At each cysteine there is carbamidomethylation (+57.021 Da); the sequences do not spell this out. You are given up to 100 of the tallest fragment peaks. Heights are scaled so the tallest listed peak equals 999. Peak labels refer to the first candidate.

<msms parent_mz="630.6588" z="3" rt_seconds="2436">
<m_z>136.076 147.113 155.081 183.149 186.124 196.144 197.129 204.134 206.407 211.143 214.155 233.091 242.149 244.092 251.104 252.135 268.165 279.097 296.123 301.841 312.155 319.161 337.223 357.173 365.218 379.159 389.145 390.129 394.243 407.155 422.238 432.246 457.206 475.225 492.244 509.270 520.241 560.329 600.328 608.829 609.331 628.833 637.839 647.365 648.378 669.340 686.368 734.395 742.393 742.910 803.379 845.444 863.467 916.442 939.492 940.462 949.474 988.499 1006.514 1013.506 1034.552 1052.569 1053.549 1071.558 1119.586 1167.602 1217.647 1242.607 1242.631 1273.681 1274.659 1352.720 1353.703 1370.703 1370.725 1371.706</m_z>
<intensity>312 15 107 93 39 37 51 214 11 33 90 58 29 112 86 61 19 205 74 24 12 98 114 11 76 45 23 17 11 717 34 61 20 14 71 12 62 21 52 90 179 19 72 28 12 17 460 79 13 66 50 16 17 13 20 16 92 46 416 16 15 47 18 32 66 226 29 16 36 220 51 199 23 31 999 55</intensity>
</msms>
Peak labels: {"imm. Y": 136.076, "y1": 147.113, "internal PG": 155.081, "internal IP-28": 183.149, "y2-18": 186.124, "y2": 204.134, "internal IP": 211.143, "internal QI-28": 214.155, "internal QI": 242.149, "internal DQ": 244.092, "a2": 251.104, "internal PGP": 252.135, "internal IPG": 268.165, "b2": 279.097, "y3": 319.161, "internal IPGP": 365.218, "a3": 379.159, "b3-18": 389.145, "b3-17": 390.129, "b3": 407.155, "internal PGPLG": 422.238, "y4": 432.246, "a4": 492.244, "internal PGPLGS": 509.270, "b4": 520.241, "y12^2": 608.829, "y13-17^2": 628.833, "y6": 647.365, "y7": 734.395, "y10-18": 988.499, "y10": 1006.514, "y13": 1273.681, "y14-18": 1352.720, "y14-17": 1353.703, "y14": 1370.725}
Peptide: YDQIPGPLGSQSSKLDGK (0.99)
Mods: none
Precursor error: +0.8 ppm
Matched intensity: 68%
Backbone bonds with an ion: 12 of 17
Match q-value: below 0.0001
Residues the ladder does not order: Y1-D2, P7-L8, G9-Q11, S13-K14

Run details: The biological source of the sample is Sordaria macrospora. Sample conditions: strain: R19027 (wild type); genotype: wild type; genome: PRJNA391581; material: mycelium; time: 7 days; medium: BMM liquid medium; method: trypsin digestion, pH 8. Digestion enzyme: trypsin.